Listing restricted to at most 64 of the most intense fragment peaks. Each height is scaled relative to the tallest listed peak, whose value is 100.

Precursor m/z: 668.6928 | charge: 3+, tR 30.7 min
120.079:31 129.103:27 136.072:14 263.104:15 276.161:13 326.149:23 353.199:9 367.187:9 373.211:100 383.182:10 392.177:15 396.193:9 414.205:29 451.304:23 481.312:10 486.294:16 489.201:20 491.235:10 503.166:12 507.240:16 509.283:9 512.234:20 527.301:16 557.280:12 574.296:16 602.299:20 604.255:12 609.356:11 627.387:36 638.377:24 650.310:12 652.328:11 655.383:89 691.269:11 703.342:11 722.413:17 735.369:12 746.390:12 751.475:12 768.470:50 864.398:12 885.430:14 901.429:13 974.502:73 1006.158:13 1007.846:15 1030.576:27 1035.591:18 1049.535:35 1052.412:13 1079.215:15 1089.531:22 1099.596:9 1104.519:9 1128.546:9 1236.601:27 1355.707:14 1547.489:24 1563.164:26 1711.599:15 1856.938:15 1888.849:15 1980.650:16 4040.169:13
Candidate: KIEGNLIFDPNNYLPKE
ID confidence: 99%
Elemental formula: C92H142N22O28
Theoretical neutral mass: 2003.0364 Da
Share of listed intensity explained: 40%
Protein: Apolipoprotein B-100 (APOB, P04114)
Location: 654-670
Taxon: Homo sapiens
Observed mass: 2003.057 Da
Order taken from the database: K1-L6, P10-N12, K16-E17
What each peak is:
m/z 276.161: y2
m/z 373.211: y3
m/z 486.294: y4
m/z 974.502: y8
m/z 1089.531: y9
m/z 1236.601: y10
m/z 655.383: b6
m/z 768.470: b7
m/z 1355.707: b12
m/z 627.387: a6
m/z 326.149: int. PNN
m/z 414.205: int. IEGN
m/z 602.299: int. PNNYL

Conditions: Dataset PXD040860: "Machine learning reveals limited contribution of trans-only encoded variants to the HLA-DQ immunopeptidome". Organism of origin: Homo sapiens. There was no protease digestion in this experiment. The spectra were recorded on TripleTOF 5600.